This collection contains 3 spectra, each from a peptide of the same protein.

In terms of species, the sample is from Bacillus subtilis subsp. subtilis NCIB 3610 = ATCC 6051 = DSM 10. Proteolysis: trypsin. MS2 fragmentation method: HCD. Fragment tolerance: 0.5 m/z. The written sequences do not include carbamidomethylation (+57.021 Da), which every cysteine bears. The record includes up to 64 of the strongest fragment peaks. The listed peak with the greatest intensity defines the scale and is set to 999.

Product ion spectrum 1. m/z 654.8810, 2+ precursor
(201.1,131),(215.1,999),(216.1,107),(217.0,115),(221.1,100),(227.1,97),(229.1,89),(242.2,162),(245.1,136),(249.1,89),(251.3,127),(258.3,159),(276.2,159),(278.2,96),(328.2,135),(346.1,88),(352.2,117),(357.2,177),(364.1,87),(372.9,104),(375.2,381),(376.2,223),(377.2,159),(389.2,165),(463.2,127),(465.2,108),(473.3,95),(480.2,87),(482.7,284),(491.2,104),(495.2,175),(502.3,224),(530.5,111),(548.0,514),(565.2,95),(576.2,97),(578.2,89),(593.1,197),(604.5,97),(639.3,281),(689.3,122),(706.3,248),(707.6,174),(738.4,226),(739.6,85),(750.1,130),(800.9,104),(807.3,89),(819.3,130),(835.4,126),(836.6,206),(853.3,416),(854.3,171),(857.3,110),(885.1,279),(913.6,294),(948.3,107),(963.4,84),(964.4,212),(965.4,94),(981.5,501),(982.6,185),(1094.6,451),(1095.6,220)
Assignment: TLIQDVHLLEK (confidence 0.99)
Peak identities: y2 = 276.2; y3 = 389.2; y4 = 502.3; y5 = 639.3; y6 = 738.4; y7 = 853.3; y8 = 981.5; y8^2 = 491.2; y9 = 1094.6; y9^2 = 548.0; y10^2 = 604.5; b2 = 215.1; b3 = 328.2; b7 = 807.3; y6+i = 739.6; y7+i = 854.3; y8+i = 982.6; y9+i = 1095.6

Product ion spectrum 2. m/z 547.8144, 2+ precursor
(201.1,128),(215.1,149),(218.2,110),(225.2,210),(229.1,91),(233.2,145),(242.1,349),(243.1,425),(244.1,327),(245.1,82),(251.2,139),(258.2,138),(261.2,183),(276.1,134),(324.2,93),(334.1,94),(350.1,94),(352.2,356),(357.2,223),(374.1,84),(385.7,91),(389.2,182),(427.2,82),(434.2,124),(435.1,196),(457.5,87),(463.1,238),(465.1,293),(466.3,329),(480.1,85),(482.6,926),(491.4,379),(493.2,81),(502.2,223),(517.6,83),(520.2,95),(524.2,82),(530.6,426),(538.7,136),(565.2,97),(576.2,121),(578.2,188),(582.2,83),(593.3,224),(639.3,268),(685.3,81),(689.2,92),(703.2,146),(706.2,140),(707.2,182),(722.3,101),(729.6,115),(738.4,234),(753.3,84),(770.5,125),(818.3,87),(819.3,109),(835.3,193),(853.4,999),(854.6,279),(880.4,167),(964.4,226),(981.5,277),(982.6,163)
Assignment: IQDVHLLEK (confidence 0.99)
Peak identities: y2 = 276.1; y3 = 389.2; y4 = 502.2; y5 = 639.3; y6 = 738.4; y7 = 853.4; y7^2 = 427.2; y8 = 981.5; y8^2 = 491.4; b2 = 242.1; b3 = 357.2; b5 = 593.3; y2-H2O = 258.2; b2-NH3 = 225.2; prec-H2O^2 = 538.7; y7+i = 854.6; y8+i = 982.6

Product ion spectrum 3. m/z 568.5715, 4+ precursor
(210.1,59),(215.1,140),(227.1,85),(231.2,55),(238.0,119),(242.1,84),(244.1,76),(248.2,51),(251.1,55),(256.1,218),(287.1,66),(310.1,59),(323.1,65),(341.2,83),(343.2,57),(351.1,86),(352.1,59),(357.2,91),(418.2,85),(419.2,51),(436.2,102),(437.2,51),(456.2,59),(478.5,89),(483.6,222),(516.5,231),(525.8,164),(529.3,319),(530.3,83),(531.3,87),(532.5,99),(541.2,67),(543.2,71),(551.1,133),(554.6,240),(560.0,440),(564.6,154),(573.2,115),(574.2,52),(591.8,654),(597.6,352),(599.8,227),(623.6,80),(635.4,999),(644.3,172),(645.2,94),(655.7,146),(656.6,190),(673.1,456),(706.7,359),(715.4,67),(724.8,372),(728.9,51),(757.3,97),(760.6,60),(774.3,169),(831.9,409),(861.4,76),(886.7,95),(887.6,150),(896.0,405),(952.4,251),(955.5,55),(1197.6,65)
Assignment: GPTLIQDVHLLEK[Butyryl]LAHFNR (confidence 0.85)
Peak identities: y3 = 436.2; y4 = 573.2; y4^2 = 287.1; y5 = 644.3; y6 = 757.3; y7 = 955.5; y7^2 = 478.5; y9 = 1197.6; y9^2 = 599.8; y11^2 = 724.8; y11^3 = 483.6; y12^2 = 774.3; y12^3 = 516.5; y13^2 = 831.9; y14^3 = 597.6; y15^2 = 952.4; y15^3 = 635.4; y16^3 = 673.1; y17^3 = 706.7; b3 = 256.1; y3-H2O = 418.2; y11-H2O^2 = 715.4; y14-H2O^2 = 886.7; b3-H2O = 238.0; b4-H2O = 351.1; a4 = 341.2; b10-H2O^2 or b10-NH3^2 = 529.3; y10^2 or b17-H2O^3 = 655.7; y4+i = 574.2; y5+i = 645.2

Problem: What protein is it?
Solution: Vegetative catalase (katA, P26901).

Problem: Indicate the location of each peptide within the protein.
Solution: GPTLIQDVHLLEKLAHFNR (27-45), TLIQDVHLLEK (29-39), IQDVHLLEK (31-39).

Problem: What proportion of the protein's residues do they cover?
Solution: 4% coverage, from 19 of 483 residues.